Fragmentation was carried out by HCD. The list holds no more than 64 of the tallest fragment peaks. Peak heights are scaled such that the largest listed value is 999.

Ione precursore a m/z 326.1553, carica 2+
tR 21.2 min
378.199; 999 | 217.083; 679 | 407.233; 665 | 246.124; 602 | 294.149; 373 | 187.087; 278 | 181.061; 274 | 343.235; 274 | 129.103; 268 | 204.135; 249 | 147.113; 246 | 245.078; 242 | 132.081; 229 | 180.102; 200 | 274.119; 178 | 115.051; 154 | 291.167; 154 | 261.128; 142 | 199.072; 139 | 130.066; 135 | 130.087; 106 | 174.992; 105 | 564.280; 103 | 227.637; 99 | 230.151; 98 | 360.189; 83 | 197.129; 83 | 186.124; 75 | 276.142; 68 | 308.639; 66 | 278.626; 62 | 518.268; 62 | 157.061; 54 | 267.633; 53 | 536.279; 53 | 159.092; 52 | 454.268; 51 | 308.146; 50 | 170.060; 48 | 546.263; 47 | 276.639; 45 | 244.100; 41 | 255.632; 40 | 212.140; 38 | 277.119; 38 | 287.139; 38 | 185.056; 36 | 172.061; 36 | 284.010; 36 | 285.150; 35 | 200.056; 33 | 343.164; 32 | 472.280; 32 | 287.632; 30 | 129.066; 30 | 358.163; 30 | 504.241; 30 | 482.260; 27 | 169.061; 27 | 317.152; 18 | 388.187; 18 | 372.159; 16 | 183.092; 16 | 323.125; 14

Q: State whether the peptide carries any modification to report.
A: Modifications to report: none.

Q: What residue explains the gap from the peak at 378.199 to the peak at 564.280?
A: For a gap of 186.081, the match is tryptophan (W), with residue mass 186.079.

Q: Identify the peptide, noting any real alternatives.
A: SWSSGK
Assignment confidence: probable
Close rivals: none found

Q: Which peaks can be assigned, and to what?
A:
- y1, 147.113
- y2, 204.135
- y3, 291.167
- y4, 378.199
- y5, 564.280
- b2, 274.119
- y1-H2O, 129.103
- y1-NH3, 130.087
- y2-H2O, 186.124
- y4-H2O, 360.189
- y5-H2O, 546.263
- a2, 246.124
- p-H2O²⁺, 317.152
- Imm-W, 159.092